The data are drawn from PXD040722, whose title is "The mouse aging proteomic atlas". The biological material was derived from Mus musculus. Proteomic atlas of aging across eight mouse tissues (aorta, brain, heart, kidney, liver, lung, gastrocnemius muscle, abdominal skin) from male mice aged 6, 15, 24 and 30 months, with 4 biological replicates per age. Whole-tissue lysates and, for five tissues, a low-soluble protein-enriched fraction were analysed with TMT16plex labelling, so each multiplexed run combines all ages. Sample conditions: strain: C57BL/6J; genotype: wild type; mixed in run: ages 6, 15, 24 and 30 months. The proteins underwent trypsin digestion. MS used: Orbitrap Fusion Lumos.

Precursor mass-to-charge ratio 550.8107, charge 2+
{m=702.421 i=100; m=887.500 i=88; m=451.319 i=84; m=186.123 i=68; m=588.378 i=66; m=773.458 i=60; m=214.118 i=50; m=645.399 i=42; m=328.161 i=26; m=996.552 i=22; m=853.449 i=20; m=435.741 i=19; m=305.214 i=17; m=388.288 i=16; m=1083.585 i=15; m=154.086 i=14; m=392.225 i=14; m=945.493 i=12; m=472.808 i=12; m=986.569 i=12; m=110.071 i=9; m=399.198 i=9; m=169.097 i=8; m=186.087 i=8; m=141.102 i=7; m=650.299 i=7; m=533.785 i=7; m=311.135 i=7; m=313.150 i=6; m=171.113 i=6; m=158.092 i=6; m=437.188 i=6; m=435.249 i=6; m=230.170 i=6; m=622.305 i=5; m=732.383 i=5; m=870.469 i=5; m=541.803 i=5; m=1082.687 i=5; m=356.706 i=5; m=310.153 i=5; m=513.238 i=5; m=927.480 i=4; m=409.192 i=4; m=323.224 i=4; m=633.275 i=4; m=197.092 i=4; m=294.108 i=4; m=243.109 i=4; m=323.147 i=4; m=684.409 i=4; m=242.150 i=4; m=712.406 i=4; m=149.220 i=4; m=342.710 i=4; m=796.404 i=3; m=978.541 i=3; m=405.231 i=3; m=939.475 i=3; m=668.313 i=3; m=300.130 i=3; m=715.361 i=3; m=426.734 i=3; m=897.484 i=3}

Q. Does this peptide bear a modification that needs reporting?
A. Yes. What should be reported: a TMTpro tag on K8.

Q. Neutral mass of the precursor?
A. Neutral mass: 1099.607 Da; formula: (m/z − 1.00728) × 2.

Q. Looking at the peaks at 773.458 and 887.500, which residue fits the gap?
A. The gap is 114.042, which matches asparagine (N), residue mass 114.043.

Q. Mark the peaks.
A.
m/z 110.071: H immonium
m/z 158.092: int. NA-CO
m/z 186.087: int. NA
m/z 186.123: a2
m/z 197.092: b2-NH3
m/z 214.118: b2
m/z 243.109: int. NAG
m/z 300.130: int. NAGG
m/z 305.214: cleaved tag
m/z 310.153: b3-H2O
m/z 311.135: b3-NH3
m/z 323.147: int. AGGH
m/z 328.161: b3
m/z 399.198: b4
m/z 435.741: y6-NH3²⁺
m/z 451.319: y1
m/z 513.238: b6
m/z 541.803: prec-H2O²⁺
m/z 588.378: y2
m/z 622.305: a7
m/z 633.275: b7-NH3
m/z 645.399: y3
m/z 650.299: b7
m/z 684.409: y4-H2O
m/z 702.421: y4
m/z 773.458: y5
m/z 870.469: y6-NH3
m/z 887.500: y6
m/z 986.569: y7

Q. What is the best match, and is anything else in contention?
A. NVNAGGHK[+304.2071]
Reliability: 99%